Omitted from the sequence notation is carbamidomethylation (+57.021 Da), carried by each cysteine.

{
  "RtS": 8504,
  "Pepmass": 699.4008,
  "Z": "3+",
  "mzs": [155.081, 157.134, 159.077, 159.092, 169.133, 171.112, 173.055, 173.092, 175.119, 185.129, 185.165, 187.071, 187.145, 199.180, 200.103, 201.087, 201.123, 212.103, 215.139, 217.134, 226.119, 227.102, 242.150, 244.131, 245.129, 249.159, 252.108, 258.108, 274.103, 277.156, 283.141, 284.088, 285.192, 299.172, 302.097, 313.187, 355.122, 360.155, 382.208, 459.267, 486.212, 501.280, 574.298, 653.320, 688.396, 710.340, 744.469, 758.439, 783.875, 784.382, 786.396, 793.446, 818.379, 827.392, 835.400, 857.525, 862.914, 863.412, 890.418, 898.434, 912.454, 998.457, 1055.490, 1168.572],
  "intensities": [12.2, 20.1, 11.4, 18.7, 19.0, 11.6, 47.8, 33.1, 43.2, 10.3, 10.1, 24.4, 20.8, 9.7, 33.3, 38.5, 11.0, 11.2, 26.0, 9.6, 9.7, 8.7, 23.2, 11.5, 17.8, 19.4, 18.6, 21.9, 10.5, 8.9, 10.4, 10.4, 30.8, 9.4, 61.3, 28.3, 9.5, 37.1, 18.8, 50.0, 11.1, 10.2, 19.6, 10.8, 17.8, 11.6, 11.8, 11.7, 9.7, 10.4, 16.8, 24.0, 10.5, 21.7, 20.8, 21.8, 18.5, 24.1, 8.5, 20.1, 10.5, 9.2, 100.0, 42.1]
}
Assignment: AAGIVVGSVDELVAKLKEAGAV
Conf.: 60%
Competing matches: something unlisted, probability 40%
What each peak is: 793.446: y16 2+, 200.103: b3, 313.187: b4, 171.112: y2-H2O, 299.172: y4-H2O, 285.192: a4
Another precursor seems to contribute: DGEAASFGGHIGYNFDLGNR, charge 3, m/z 699.65; its peaks: 173.055: b2, 175.119: y1, 302.097: b3, 459.267: y4, 574.298: y5, 835.400: y7, 1055.490: y9, 1168.572: y10

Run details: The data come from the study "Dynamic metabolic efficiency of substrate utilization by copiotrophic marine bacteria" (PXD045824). Organisms in this study: Alteromonas macleodii and Ruegeria pomeroyi DSS-3. Experimental condition: strain: DSS-3; material: cells; medium: glucose + acetate. The sample was digested using trypsin. Tandem mass spectra were obtained on Orbitrap Fusion.